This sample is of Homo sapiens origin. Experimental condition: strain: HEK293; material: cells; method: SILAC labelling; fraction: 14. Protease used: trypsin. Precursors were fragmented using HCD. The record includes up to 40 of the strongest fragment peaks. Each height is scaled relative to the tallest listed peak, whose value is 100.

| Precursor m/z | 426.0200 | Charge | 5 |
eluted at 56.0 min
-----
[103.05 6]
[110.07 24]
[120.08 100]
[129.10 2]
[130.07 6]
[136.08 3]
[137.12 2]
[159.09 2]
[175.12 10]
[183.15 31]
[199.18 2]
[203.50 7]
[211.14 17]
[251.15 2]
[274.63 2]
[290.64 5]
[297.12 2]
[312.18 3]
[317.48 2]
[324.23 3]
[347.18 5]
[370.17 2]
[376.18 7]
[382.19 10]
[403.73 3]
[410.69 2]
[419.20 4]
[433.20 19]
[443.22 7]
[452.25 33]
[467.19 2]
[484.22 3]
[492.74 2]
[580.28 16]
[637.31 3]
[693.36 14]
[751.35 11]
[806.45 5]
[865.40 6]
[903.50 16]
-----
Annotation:
Imm-H: 110.07
Imm-F: 120.08
y1+: 175.12
int. PI-CO: 183.15
int. PI: 211.14
int. LH: 251.15
b5-H2O++: 274.63
y4++: 290.64
y2+: 312.18
int. IPL: 324.23
y5++: 347.18
int. PSAN: 370.17
b7++: 376.18
b3+: 382.19
y6++: 403.73
b8++: 433.20
y3+: 443.22
y7++: 452.25
int. PSANN: 484.22
y4+: 580.28
b6+: 637.31
y5+: 693.36
b7+: 751.35
y6+: 806.45
b8+: 865.40
y7+: 903.50
Candidates:
  PFHPSANNFPIPLLHMHR at M+1, probability 80%
  PFHPSANN(+0.98)FPIPLLHMHR, probability 10%
Either deamidation, or the instrument picked a heavier isotope.